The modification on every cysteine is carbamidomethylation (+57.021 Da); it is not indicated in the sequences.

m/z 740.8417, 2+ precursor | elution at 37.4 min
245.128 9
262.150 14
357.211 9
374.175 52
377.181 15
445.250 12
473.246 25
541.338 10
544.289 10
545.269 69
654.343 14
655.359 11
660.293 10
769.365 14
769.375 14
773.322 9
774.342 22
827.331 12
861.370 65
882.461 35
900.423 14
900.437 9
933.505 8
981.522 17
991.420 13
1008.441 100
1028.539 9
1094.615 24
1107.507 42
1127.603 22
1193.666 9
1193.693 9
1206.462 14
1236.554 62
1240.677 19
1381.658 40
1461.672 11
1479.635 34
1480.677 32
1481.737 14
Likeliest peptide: MIEVFSNDPAN[Deamidated]SR
Posterior probability: 0.98
Mods: deamidation on N11; Mass error: +1.7 ppm; Matched intensity: 58%; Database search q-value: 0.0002; Observed mass: 1479.669 Da
Ion assignments: y2 (262.15), y3 (377.18), y5 (545.27), y6 (660.29), y7 (774.34), y8 (861.37), y9 (1008.44), y10 (1107.51), y11 (1236.55), b2 (245.13), b3 (374.18), b4 (473.25), y9-NH3 (991.42), a4 (445.25), precursor (1480.68)

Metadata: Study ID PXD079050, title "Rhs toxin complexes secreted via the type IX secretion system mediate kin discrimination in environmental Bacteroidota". The sample is from Chryseobacterium nematophagum. Protease for the digest: trypsin. Run on timsTOF HT.